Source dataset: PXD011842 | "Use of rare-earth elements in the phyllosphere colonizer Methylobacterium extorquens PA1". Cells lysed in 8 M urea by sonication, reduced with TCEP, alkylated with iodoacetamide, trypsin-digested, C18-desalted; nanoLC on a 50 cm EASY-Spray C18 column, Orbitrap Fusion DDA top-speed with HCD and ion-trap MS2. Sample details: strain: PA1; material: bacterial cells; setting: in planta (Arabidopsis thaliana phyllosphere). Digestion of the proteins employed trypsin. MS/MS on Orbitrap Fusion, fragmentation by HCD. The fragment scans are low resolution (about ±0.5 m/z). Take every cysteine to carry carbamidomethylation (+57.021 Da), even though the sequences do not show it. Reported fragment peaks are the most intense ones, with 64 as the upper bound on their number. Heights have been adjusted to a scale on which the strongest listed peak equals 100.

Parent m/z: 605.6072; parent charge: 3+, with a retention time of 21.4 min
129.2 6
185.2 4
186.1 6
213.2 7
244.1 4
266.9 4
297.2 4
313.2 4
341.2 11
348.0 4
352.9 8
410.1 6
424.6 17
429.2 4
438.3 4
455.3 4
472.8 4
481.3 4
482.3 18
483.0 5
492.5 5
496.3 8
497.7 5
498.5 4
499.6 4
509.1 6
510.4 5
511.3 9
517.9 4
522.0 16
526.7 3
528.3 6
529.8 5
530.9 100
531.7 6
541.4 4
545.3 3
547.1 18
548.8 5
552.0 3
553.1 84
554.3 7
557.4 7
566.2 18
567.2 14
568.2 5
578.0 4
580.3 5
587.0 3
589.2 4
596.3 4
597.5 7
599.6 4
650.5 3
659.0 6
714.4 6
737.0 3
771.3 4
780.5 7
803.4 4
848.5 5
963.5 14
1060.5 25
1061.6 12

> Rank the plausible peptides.
GTPDQNAAPDGSHASYAR (99%)

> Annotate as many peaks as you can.
352.9 y6(2+); 424.6 y8(2+); 481.3 b5-H2O; 482.3 y9(2+) or b5-NH3; 496.3 y4; 522.0 y10-H2O(2+); 530.9 y10(2+); 547.1 y16-H2O(3+) or b12-H2O(2+); 553.1 y16(3+); 566.2 y11(2+); 659.0 y13(2+); 780.5 y15(2+); 848.5 y8; 963.5 y9; 1060.5 y10; 1061.6 y10+i

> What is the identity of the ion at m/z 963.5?
What appears at m/z 963.5 is y9, namely the last 9 residues (DGSHASYAR), charge 1+.

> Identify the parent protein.
Acetyltransferase component of pyruvate dehydrogenase complex (pdhC, Q8KTE7), residues 105 to 122; number of other genes with the same peptide: 2.